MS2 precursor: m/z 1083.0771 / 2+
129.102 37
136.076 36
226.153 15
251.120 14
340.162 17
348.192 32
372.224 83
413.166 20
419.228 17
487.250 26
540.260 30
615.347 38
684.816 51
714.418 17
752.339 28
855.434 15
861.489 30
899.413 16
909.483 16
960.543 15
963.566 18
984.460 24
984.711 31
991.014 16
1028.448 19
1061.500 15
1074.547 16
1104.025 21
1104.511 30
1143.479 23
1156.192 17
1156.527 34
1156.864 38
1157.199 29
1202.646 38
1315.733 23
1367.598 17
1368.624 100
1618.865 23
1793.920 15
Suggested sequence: ALYAQSCLLNQVFVKDPAGK
Certainty: 99%
Modified residues: none
Formula: C98H157N25O28S
Calculated monoisotopic mass: 2164.1351 Da
Cleavages seen: 12 of 19
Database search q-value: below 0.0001
Protein's organism: Akkermansia muciniphila
Order not fixed by the main ion series: A1-L2, S6-L8, N10-Q11, P17-K20
Marked peaks: {"129.102": "y1-H2O", "136.076": "Y immonium", "348.192": "b3", "372.224": "y4", "419.228": "b4", "487.250": "y5", "615.347": "y6", "714.418": "y7", "861.489": "y8", "909.483": "y17^2", "960.543": "y9", "991.014": "y18^2", "1074.547": "precursor-NH3^2", "1202.646": "y11", "1315.733": "y12", "1618.865": "y15", "1793.920": "b16"}

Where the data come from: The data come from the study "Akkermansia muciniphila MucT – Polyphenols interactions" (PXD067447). The sample comes from Akkermansia muciniphila ATCC BAA-835. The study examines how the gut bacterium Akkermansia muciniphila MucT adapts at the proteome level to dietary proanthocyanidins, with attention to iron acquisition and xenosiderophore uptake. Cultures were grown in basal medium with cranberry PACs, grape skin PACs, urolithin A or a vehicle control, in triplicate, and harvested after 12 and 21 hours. Sample details: strain: MucT (ATCC BAA-835); material: cells; medium: basal medium; treatment: vehicle control; time: 12 h. Digestion: trypsin. Instrument and fragmentation method: Orbitrap Exploris 480, HCD.